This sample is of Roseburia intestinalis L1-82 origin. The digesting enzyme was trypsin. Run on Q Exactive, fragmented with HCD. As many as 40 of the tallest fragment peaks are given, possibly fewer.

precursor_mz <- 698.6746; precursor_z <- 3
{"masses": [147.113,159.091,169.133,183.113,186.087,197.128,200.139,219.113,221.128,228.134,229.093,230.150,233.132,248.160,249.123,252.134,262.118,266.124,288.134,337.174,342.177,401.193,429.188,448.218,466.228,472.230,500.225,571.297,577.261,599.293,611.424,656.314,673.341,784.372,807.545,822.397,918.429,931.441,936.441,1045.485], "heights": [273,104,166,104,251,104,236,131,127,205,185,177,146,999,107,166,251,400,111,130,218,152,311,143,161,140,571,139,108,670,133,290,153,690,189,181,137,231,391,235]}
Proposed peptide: AGHYAVGQFNINNLEW[+31.9898]TK (prob. 90%)
Mods: dioxidation on W16
Error: +2.5 ppm
Intensity explained: 82%
Source protein: Fructose-1,6-bisphosphate aldolase, class II (fba, C7G5D8)
Position in protein: 14-31
Taxon: Roseburia intestinalis
Observed mass: 2093.002 Da
Order taken from the database: A1-H3, N13-E15
Identified fragments:
y1 147.11
immonium W 159.09
int GQ 186.09
int NI-CO 200.14
int NI 228.13
int NN 229.09
y2-H2O 230.15
y2 248.16
int FN 262.12
b3 266.12
int NIN 342.18
a4 401.19
b4 429.19
y3-H2O 448.22
y3 466.23
a5 472.23
b5 500.23
a6 571.30
y4-H2O 577.26
b6 599.29
b7 656.31
b8 784.37
y6 822.40
y7-H2O 918.43
b9 931.44
y7 936.44
b10 1045.49